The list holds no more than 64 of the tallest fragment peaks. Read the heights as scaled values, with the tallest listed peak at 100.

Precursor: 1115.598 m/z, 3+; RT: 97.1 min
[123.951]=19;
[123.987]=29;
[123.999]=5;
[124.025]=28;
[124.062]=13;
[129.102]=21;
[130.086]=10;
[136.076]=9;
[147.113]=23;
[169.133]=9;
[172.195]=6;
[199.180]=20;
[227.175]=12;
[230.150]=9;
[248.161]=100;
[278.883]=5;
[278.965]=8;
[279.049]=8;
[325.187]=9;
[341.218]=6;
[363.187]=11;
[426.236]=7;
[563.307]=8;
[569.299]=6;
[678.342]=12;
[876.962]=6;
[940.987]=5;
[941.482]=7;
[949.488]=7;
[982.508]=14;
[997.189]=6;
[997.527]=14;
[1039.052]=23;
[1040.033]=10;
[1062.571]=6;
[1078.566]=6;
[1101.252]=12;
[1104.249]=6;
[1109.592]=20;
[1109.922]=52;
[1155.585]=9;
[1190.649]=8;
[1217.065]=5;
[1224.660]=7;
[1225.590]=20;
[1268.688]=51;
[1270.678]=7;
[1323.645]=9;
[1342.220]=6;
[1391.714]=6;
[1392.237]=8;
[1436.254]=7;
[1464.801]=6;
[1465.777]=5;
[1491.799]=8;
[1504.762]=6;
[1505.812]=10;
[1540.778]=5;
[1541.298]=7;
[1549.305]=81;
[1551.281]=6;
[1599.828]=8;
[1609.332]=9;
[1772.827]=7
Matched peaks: y1 +K at 147.113, y2 +T at 248.161, y3 +D at 363.187, y5 +SL at 563.307, y8 +RET at 949.488, y9 +I at 1062.571, y10 +Q at 1190.649, y15++ at 876.962, y16++ +Q at 940.987, y18++ +PV at 1039.052, y26+++ at 997.189, b2 +LL at 227.175, b8 at 941.482, b10 +IT at 1155.585, b11 +I at 1268.688, b13 +PV at 1464.801, b24++ at 1391.714, b26++ +SL at 1491.799, b27++ +D at 1549.305, b28++ +T at 1599.828, y1-H2O at 129.102, y1-NH3 at 130.086, y2-H2O at 230.150, y27-NH3++ at 1551.281, b10-H2O++ at 569.299, b27-NH3++ at 1540.778, a2 at 199.180, precursor-H2O+++ at 1109.592, precursor-NH3+++ at 1109.922, internal PVQ at 325.187, internal PVQT at 426.236, y26+++ M+1 at 997.527
Possible sequences:
1. LLEGEENRITIPVQTFSNLQIRETSLDTK	probable
Formula: C145H242N40O50 | Backbone bonds with an ion: 14 of 28 | Protein match: Glial fibrillary acidic protein (Gfap, P03995)

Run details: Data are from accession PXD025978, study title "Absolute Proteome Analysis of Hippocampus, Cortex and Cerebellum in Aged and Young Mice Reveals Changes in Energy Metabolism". Sampled organism(s): Mus musculus. Experimental condition: strain: C57BL/10J; extract: SDS lysate, MED FASP LysC and trypsin digest. Digest: trypsin. Acquisition details: instrument Q Exactive HF, fragmentation HCD.